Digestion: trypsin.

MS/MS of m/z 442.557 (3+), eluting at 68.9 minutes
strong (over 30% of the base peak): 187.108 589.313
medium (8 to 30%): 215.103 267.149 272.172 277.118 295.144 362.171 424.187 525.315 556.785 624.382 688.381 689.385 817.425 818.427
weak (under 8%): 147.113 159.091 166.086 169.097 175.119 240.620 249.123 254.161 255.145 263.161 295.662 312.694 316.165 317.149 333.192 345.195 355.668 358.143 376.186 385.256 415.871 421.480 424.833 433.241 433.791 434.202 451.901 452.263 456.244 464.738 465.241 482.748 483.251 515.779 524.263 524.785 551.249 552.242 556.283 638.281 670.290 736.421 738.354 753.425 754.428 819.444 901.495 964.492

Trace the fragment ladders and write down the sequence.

The precursor is at m/z 442.557, its charge is 3+, and its neutral mass is 1324.649 Da.

y-ion series, C-terminus onward, starting at 19.018 (water plus a proton):
y1 175.119: +156.101 = R
y2 272.172: +97.053 = P
y3 385.256: +113.084 = L/I
y5 589.313: +204.057 = a gap (could be G + M(+15.99), in either order)
y6 688.381: +99.068 = V
y7 817.425: +129.044 = E
y8 964.492: +147.067 = F
Whole peptide (MH+) minus the last y ion: 361.16 = a gap, not read here

b-ion ladder, read starting at the N-terminus, from a single proton (1.007):
b2 215.103: +214.096 = a gap (could be D + V, in either order)
b3 362.171: +147.068 = F
b5 638.281: +276.110 = a gap (could be E + F, in either order)

What the steps support is [214.096 Da]FFEV[204.057 Da]LPR; they leave the rest open. Read L as L or I.

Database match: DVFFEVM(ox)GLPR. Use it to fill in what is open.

- DV: calculated 214.095, observed 214.096
- M(ox)G: calculated 204.057, observed 204.057
Its calculated mass is 1324.649 Da, and the precursor gives 1324.649.

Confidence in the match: confident, 99%
What each peak is: y1 at 175.119, a2 at 187.108, b2 at 215.103, FE-CO internal at 249.123, y2-H2O at 254.161, y2-NH3 at 255.145, FF-CO internal at 267.149, y2 at 272.172, FE internal at 277.118, FF internal at 295.144, b3 at 362.171, FEV internal at 376.186, y3 at 385.256, FFE internal at 424.187, y8 2+ at 482.748, y5-CH4SO at 525.315, y9 2+ at 556.283, y5 at 589.313, y6-CH4SO at 624.382, b5 at 638.281, y6 at 688.381, y7-CH4SO at 753.425, y7 at 817.425, y8 at 964.492